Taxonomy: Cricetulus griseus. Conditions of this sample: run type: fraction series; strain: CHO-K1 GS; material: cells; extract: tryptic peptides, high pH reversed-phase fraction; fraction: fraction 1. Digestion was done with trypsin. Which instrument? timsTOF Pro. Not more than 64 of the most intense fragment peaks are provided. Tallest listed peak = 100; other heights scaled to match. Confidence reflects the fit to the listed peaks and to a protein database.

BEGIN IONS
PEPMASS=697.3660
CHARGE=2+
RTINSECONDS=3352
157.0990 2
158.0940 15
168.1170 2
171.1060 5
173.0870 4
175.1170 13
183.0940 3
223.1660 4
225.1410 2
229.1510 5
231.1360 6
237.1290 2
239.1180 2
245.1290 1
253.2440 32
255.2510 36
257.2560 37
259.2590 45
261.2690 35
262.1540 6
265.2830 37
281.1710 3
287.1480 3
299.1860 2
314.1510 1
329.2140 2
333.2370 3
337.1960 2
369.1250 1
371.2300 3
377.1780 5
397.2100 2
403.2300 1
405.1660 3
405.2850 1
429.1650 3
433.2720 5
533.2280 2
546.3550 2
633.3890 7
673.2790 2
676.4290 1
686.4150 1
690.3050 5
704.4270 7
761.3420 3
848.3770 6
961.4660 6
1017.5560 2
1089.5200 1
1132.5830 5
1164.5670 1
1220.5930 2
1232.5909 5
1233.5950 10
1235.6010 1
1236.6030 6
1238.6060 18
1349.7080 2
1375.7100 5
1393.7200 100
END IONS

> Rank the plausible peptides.
[TMTpro]-QLSAPTDDSR, probability 99%

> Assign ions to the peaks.
175.1170 (y1 +R) | 262.1540 (y2 +S) | 377.1780 (y3 +D) | 690.3050 (y6 +PTD) | 761.3420 (y7 +A) | 848.3770 (y8 +S) | 961.4660 (y9 +L) | 433.2720 (b1 +[TMTpro]-Q) | 546.3550 (b2 +L) | 633.3890 (b3 +S) | 704.4270 (b4 +A) | 1017.5560 (b7 +PTD) | 1132.5830 (b8 +D) | 158.0940 (y1-NH3) | 245.1290 (y2-NH3) | 673.2790 (y6-NH3) | 686.4150 (b4-H2O) | 676.4290 (a4) | 1393.7200 (prec)

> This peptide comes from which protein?
Cysteine--tRNA ligase, cytoplasmic (Cars1, A0A8C2MNF9), residues 53 to 62.

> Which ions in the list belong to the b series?
b1, b2, b3, b4, b7 and b8.

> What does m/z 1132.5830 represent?
Assignment for m/z 1132.5830: b8, i.e. the first 8 residues (QLSAPTDD), charge 1+.

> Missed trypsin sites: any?
No.